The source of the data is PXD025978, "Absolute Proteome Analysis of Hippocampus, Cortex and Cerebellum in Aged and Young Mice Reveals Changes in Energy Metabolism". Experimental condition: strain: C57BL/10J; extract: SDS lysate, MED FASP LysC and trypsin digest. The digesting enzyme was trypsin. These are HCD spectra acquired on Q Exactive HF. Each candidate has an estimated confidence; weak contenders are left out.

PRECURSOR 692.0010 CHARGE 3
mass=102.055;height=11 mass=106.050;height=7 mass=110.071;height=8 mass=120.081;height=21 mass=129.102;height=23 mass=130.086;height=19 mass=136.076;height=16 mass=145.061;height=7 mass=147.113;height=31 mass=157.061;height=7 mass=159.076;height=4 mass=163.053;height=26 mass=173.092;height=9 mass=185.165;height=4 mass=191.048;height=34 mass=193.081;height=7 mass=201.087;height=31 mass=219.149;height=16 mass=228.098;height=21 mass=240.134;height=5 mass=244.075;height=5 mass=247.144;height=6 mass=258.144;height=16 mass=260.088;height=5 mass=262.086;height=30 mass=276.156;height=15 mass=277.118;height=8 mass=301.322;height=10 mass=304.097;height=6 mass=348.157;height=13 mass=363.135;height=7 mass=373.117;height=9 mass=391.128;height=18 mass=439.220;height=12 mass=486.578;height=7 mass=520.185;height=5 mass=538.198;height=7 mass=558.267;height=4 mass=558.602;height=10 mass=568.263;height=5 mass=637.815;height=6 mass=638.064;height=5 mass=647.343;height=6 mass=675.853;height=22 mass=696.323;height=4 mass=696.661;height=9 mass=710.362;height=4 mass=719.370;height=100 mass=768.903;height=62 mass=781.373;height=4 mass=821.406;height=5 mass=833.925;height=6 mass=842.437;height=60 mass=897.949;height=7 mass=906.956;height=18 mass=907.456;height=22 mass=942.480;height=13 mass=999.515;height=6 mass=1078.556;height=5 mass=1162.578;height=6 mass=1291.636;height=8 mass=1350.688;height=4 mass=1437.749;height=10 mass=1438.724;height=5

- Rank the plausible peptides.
  SCAEFVSGSQLRIQEYEK [firm]

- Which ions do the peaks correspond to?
    719.370 y12 2+
  768.903 y13 2+
  842.437 y14 2+
  191.048 b2
  147.113 y1
  201.087 internal AE
  262.086 b3
  163.053 a2
  129.102 y1-H2O
  675.853 y11 2+
  907.456 y15 2+ isotope
  120.081 imm F
  130.086 y1-NH3
  391.128 b4
  906.956 y15 2+
  136.076 imm Y
  258.144 y2-H2O
  219.149 internal FV-CO
  276.156 y2
  942.480 y16 2+
  348.157 internal AEF
  439.220 y3
  102.055 imm E
  373.117 b4-H2O
  173.092 internal AE-CO
  277.118 internal EF
  897.949 y15-H2O 2+
  145.061 internal SG
  538.198 b5
  363.135 a4
  647.343 y10 2+
  247.144 internal FV
  304.097 internal CAE
  833.925 y14-NH3 2+
  244.075 b3-H2O
  520.185 b5-H2O
  568.263 y4
  710.362 y12-H2O 2+
  696.323 y5
  1350.688 y11

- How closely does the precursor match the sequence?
  The calculated m/z comes out at 692.0018, for an error of -1.2 ppm.

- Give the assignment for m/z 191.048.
  m/z 191.048 is identified as b2, representing the first 2 residues (SC), charge 1+.

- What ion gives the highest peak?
  mz=719.370; ion=y12 2+; description=the last 12 residues (SGSQLRIQEYEK), charge 2+